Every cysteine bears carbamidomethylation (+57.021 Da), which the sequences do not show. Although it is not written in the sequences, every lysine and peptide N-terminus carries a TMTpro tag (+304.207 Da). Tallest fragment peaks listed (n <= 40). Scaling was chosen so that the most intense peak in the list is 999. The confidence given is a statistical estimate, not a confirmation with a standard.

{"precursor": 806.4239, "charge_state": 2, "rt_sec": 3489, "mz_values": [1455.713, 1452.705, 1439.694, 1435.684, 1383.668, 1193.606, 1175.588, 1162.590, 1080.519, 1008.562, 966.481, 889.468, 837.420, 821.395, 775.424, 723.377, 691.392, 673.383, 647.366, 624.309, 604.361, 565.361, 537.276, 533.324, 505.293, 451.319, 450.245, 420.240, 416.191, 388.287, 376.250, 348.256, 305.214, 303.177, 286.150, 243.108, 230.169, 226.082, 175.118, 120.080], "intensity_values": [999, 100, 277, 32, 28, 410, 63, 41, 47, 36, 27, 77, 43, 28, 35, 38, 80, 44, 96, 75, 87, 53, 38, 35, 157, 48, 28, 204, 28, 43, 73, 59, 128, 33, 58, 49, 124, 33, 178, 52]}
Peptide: DLNQNVSSFQR
Assignment confidence: firm
Alternative assignments: n/a
Precursor mass error: -0.3 ppm | Explained intensity: 28% | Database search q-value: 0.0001 | From protein: V-type proton ATPase 116 kDa subunit a 2 (Atp6v0a2, P15920) | Location: 39-49 | Protein's organism: Mus musculus | Measured neutral mass: 1610.833 Da | Residues whose order the peaks leave open: none
Explained peaks: 120.080 imm F; 175.118 y1; 286.150 y2-NH3; 303.177 y2; 305.214 cleaved tag; 420.240 b1; 450.245 y3; 533.324 b2; 537.276 y4; 624.309 y5; 647.366 b3; 723.377 y6; 775.424 b4; 837.420 y7; 889.468 b5; 1162.590 b8

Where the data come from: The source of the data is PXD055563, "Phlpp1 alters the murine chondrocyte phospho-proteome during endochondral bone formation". Sample origin: Mus musculus. Sample conditions: material: chondrocytes; extract: total protein (unenriched); fraction: 11. Enzymatic digestion was performed using trypsin. Mass spectrometer used: Orbitrap Fusion Lumos.